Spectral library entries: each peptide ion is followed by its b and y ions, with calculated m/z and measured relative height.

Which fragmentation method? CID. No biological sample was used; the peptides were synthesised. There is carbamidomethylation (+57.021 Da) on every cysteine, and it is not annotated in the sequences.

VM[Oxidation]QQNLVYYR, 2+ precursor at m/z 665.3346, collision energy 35
> 247.111 12 [b2]
> 338.182 24 [y2]
> 375.170 6 [b3]
> 501.246 100 [y3]
> 503.228 7 [b4]
> 542.283 9 [y8^2+]
> 600.314 47 [y4]
> 615.800 31 [y9^2+]
> 617.271 7 [b5]
> 713.398 22 [y5]
> 730.355 15 [b6]
> 827.441 21 [y6]
> 829.424 29 [b7]
> 955.500 17 [y7]
> 992.487 9 [b8]
> 1083.558 53 [y8]
> 1155.550 6 [b9]

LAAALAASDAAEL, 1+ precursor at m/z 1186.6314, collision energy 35
> 440.287 2 [b5]
> 511.324 5 [b6]
> 582.361 10 [b7]
> 669.393 3 [b8]
> 676.315 3 [y7]
> 747.352 4 [y8]
> 784.420 17 [b9]
> 855.457 39 [b10]
> 860.436 2 [y9]
> 926.494 52 [b11]
> 931.473 1 [y10]
> 1002.510 1 [y11]
> 1055.537 100 [b12]

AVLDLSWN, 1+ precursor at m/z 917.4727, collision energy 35
> 319.140 5 [y2]
> 399.224 16 [b4]
> 406.172 5 [y3]
> 512.308 26 [b5]
> 519.256 10 [y4]
> 599.340 59 [b6]
> 634.283 14 [y5]
> 747.367 30 [y6]
> 785.419 100 [b7]

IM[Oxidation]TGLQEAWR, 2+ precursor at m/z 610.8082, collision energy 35
> 175.119 2 [y1]
> 261.127 17 [b2]
> 361.198 15 [y2]
> 362.174 9 [b3]
> 419.196 5 [b4]
> 432.235 11 [y3]
> 480.749 3 [y8^2+]
> 532.280 6 [b5]
> 554.266 18 [y9^2+]
> 561.278 20 [y4]
> 660.339 6 [b6]
> 689.337 20 [y5]
> 789.381 3 [b7]
> 802.421 6 [y6]
> 859.442 26 [y7]
> 860.418 17 [b8]
> 960.490 100 [y8]
> 1046.498 6 [b9]

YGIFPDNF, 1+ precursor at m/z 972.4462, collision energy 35
> 280.129 2 [y2]
> 334.176 2 [b3]
> 481.245 5 [b4]
> 492.209 100 [y4]
> 578.297 3 [b5]
> 639.277 37 [y5]
> 693.324 10 [b6]
> 752.361 4 [y6]
> 807.367 18 [b7]
> 809.383 2 [y7]

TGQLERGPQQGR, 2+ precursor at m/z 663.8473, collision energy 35
> 232.140 3 [y2]
> 287.135 9 [b3]
> 343.185 2 [b6^2+]
> 360.199 6 [y3]
> 371.696 2 [b7^2+]
> 400.219 53 [b4]
> 420.222 2 [b8^2+]
> 464.241 3 [y8^2+]
> 484.251 2 [b9^2+]
> 488.258 1 [y4]
> 520.783 3 [y9^2+]
> 529.262 6 [b5]
> 548.281 3 [b10^2+]
> 576.791 7 [b11^2+]
> 584.813 6 [y10^2+]
> 585.310 16 [y5]
> 613.323 17 [y11^2+]
> 642.332 100 [y6]
> 685.363 17 [b6]
> 742.384 8 [b7]
> 798.433 4 [y7]
> 839.437 3 [b8]
> 967.496 13 [b9]
> 1095.554 7 [b10]
> 1152.576 11 [b11]

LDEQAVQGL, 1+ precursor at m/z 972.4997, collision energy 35
> 317.182 2 [y3]
> 358.161 4 [b3]
> 416.250 3 [y4]
> 486.219 9 [b4]
> 487.287 5 [y5]
> 557.257 25 [b5]
> 615.346 4 [y6]
> 656.325 100 [b6]
> 744.389 4 [y7]
> 784.384 86 [b7]
> 841.405 37 [b8]
> 859.416 2 [y8]

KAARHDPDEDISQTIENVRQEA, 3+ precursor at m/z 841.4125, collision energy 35
> 340.185 5 [b6^2+]
> 347.156 2 [y3]
> 427.278 7 [b4]
> 446.225 19 [b8^2+]
> 503.257 48 [y4]
> 510.746 15 [b9^2+]
> 530.275 1 [y9^2+]
> 564.336 5 [b5]
> 568.260 54 [b10^2+]
> 594.304 4 [y10^2+]
> 602.326 24 [y5]
> 624.802 64 [b11^2+]
> 637.820 4 [y11^2+]
> 668.318 31 [b12^2+]
> 679.363 100 [b6]
> 694.362 4 [y12^2+]
> 716.369 44 [y6]
> 732.347 70 [b13^2+]
> 751.876 30 [y13^2+]
> 776.416 7 [b7]
> 782.871 79 [b14^2+]
> 816.397 5 [y14^2+]
> 845.411 11 [y7]
> 873.911 2 [y15^2+]
> 891.443 11 [b8]
> 903.935 62 [b16^2+]
> 922.437 81 [y16^2+]
> 958.495 46 [y8]
> 960.956 23 [b17^2+]
> 979.951 2 [y17^2+]
> 1010.490 87 [b18^2+]
> 1020.486 6 [b9]
> 1048.480 6 [y18^2+]
> 1059.543 48 [y9]
> 1088.541 35 [b19^2+]
> 1126.531 1 [y19^2+]
> 1135.513 8 [b10]
> 1152.570 13 [b20^2+]
> 1162.049 7 [y20^2+]
> 1187.601 12 [y10]
> 1197.568 10 [y21^2+]
> 1248.597 11 [b11]
> 1274.634 29 [y11]
> 1335.629 2 [b12]
> 1387.718 10 [y12]
> 1463.687 2 [b13]
> 1502.745 2 [y13]
> 1631.787 5 [y14]
> 1843.867 2 [y16]

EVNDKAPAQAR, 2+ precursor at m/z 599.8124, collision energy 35
> 229.118 3 [b2]
> 329.164 2 [b6^2+]
> 371.222 3 [y7^2+]
> 374.215 2 [y3]
> 413.209 1 [b8^2+]
> 428.735 6 [y8^2+]
> 445.252 2 [y4]
> 458.188 7 [b4]
> 477.238 5 [b9^2+]
> 485.757 25 [y9^2+]
> 535.291 19 [y10^2+]
> 542.305 100 [y5]
> 586.283 9 [b5]
> 613.342 50 [y6]
> 657.320 15 [b6]
> 741.437 27 [y7]
> 825.410 2 [b8]
> 856.464 4 [y8]
> 970.506 5 [y9]
> 1024.506 4 [b10]

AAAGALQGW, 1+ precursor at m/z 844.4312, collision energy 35
> 271.140 5 [b4]
> 342.177 16 [b5]
> 390.177 20 [y3]
> 455.261 52 [b6]
> 503.261 20 [y4]
> 574.298 5 [y5]
> 583.320 100 [b7]
> 631.320 19 [y6]
> 640.341 70 [b8]
> 702.357 69 [y7]
> 773.394 3 [y8]

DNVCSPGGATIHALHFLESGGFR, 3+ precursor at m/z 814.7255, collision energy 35
> 230.077 2 [b2]
> 329.146 7 [b3]
> 489.176 2 [b4]
> 523.262 2 [y5]
> 525.262 2 [y9^2+]
> 576.208 4 [b5]
> 617.322 1 [y11^2+]
> 652.305 4 [y6]
> 685.852 2 [y12^2+]
> 742.394 2 [y13^2+]
> 765.389 4 [y7]
> 792.918 4 [y14^2+]
> 828.436 1 [y15^2+]
> 839.394 2 [b16^2+]
> 856.947 4 [y16^2+]
> 858.341 1 [b9]
> 885.458 8 [y17^2+]
> 895.936 2 [b17^2+]
> 912.457 3 [y8]
> 933.984 100 [y18^2+]
> 960.457 1 [b18^2+]
> 977.500 60 [y19^2+]
> 1003.973 5 [b19^2+]
> 1049.516 9 [y9]
> 1057.516 79 [y20^2+]
> 1107.050 11 [y21^2+]